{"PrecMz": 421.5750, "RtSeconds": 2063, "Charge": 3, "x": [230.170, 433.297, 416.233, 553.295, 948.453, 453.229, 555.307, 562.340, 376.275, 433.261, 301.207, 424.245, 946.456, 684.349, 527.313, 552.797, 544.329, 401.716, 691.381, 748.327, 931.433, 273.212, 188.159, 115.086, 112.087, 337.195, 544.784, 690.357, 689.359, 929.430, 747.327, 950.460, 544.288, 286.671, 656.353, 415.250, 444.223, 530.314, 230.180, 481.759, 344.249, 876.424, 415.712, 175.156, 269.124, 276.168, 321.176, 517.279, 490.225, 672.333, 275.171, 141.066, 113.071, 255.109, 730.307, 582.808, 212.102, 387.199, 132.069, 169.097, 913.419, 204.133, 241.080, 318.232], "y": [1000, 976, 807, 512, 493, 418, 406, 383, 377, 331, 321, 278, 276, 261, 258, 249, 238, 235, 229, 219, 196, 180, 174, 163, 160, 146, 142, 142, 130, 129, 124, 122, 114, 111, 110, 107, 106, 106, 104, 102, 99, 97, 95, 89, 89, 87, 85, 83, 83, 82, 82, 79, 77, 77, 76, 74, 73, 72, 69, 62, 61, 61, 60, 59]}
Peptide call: [+229.1629]-ADREEGK[+229.1629]
Match confidence: 0.99
PTMs: a TMT 6/10/11-plex tag on the N-terminus and a TMT 6/10/11-plex tag on K7
Elemental formula: C47[13C]8H93N13[15N]2O18
Monoisotopic mass: 1261.7032 Da
Precursor error: -0.0 ppm
Taxon: Homo sapiens
Observed mass: 1261.703 Da
Order not fixed by the main ion series: none
Fragment matches:
imm. R-NH3: 112.09
tag ion: 230.17
a1: 273.21
b3++: 286.67
b1: 301.21
y1: 376.28
b5++: 415.71
b2: 416.23
y5++: 424.25
y2: 433.30
b6++: 444.22
y6++: 481.76
y3-H2O: 544.33
b3-NH3: 555.31
y3: 562.34
b4-NH3: 684.35
y4: 691.38

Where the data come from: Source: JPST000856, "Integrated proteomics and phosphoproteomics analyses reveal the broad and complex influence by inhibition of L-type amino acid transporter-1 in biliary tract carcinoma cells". In terms of species, the sample is from Homo sapiens. Sample details: strain: KKU-213; material: biliary tract cancer cells; extract: whole proteome. enzyme=trypsin. The spectra were recorded on Q Exactive.